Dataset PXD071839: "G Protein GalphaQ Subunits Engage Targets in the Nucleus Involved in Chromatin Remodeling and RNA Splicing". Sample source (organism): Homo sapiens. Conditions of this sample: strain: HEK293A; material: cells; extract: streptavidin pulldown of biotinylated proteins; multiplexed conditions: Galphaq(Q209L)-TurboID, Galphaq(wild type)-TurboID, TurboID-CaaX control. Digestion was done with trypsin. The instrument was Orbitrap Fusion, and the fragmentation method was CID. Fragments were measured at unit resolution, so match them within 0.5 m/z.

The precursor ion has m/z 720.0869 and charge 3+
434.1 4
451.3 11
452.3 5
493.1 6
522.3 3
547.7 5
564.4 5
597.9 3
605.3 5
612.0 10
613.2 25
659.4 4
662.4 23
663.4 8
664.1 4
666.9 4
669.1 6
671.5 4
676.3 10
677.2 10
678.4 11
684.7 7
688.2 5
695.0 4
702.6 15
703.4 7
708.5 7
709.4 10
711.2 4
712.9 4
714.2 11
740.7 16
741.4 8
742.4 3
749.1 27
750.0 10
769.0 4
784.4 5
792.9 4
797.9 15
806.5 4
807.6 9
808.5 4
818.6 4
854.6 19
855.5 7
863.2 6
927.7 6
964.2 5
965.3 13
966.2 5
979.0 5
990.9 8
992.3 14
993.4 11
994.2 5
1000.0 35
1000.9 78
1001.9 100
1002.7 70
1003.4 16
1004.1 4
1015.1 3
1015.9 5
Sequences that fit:
  (tmtpro)-ELDQK(tmtpro)EENIK(tmtpro) - 99%
PTMs: a TMTpro tag on the N-terminus, a TMTpro tag on K5 and a TMTpro tag on K10
Chemical formula: C76[13C]21H163N17[15N]6O30
Monoisotopic mass: 2157.2463 Da
Intensity explained: 19%
Bonds covered: 8 of 9
Organism: Homo sapiens
Measured neutral mass: 2157.239 Da
Fragment ions:
451.3,y1
564.4,y2
678.4,y3
807.6,y4
749.1,y7++
806.5,y8++
863.2,y9++
662.4,b3
612.0,b5++
854.6,b9++
714.2,prec-H2O+++
663.4,b3 isotope
808.5,y4 isotope